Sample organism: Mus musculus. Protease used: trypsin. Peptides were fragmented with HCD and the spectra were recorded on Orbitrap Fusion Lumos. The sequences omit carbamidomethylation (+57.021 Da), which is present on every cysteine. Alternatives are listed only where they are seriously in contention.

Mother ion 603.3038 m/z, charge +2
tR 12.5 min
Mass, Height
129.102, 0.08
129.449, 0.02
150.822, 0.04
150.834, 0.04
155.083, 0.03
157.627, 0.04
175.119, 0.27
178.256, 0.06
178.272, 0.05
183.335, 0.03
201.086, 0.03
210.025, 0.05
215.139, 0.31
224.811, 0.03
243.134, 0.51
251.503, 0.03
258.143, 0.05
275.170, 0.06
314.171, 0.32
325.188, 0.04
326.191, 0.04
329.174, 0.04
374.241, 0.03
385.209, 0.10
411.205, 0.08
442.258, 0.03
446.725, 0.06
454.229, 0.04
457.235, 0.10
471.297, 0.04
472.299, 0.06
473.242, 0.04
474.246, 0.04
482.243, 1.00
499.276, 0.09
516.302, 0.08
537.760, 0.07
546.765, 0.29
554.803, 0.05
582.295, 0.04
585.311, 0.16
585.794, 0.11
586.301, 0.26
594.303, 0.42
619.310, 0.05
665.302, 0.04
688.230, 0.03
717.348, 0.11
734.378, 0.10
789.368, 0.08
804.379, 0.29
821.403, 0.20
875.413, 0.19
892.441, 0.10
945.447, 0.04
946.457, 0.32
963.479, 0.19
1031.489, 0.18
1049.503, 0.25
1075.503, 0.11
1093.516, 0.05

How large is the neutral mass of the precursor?
In daltons, 1204.593, from (m/z − 1.00728) × 2.

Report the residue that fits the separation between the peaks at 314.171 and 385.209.
The match is alanine (A): gap 71.038, residue mass 71.037.

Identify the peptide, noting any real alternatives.
IEAASMSGAGRR
Confidence in the match: 99%

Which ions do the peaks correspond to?
y1 175.119
internal-EA 201.086
a2 215.139
b2 243.134
b3 314.171
b4 385.209
y8^2 411.205
y9^2 446.725
b5-H2O 454.229
y10-H2O^2 473.242
y10^2 482.243
y5-NH3 499.276
y5 516.302
y11-H2O^2 537.760
y11^2 546.765
y6-NH3 586.301
prec-H2O^2 594.303
y7-NH3 717.348
y7 734.378
y8-NH3 804.379
y8 821.403
y9-NH3 875.413
y9 892.441
y10-NH3 946.457
y10 963.479
b11 1031.489
y11-NH3 1075.503

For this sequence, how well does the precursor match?
m/z calculated: 603.3064. Resulting error: -4.3 ppm.